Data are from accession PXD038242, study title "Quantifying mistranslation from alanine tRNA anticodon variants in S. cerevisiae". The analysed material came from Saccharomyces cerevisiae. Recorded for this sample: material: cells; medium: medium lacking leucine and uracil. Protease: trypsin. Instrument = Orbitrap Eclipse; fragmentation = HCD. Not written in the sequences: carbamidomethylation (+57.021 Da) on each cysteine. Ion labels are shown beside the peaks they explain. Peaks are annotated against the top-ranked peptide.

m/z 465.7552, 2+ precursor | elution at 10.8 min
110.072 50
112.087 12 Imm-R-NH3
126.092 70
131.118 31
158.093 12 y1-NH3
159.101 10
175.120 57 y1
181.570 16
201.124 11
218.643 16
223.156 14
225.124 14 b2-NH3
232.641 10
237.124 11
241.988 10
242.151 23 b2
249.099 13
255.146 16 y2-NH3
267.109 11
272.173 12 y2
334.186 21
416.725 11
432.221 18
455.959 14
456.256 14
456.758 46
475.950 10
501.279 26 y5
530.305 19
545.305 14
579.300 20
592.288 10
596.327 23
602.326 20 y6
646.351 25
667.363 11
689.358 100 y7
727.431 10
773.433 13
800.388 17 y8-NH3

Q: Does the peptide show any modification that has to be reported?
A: No, there is none to report.

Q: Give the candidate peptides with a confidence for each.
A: LQSTGTAPR
How sure: 0.99

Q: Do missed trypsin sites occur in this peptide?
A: Zero missed sites.

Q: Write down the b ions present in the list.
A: b2.

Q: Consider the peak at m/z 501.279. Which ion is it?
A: The annotation at m/z 501.279 is y5, which stands for the last 5 residues (GTAPR), charge 1+.

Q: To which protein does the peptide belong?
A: Peroxisomal membrane protein PEX15 (PEX15, Q08215), residues 299 to 307.